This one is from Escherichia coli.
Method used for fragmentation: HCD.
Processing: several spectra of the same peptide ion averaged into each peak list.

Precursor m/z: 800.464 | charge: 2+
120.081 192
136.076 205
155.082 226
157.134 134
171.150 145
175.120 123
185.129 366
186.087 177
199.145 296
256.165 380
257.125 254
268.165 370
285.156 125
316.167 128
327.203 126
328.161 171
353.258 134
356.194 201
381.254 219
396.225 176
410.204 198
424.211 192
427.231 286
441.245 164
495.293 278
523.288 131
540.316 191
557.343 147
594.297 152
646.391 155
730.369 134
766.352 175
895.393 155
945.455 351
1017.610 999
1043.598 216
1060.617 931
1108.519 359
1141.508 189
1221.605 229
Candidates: {"IAAANVPAFVSGK(carb)ALK": "low", "IAAANVPAFVSGKALK(carb)": "low"}
Annotation, taking the likeliest candidate:
120.081 → imm F
157.134 → a_2
185.129 → b_2
256.165 → b_3
257.125 → internal-AAN
268.165 → internal-VPA
285.156 → internal-ANV
316.167 → internal-PAF
327.203 → b_4
328.161 → internal-AAAN
356.194 → internal-AANV
441.245 → b_5
523.288 → b_6-NH3
540.316 → b_6
646.391 → y_6
1043.598 → y_10-NH3
1060.617 → y_10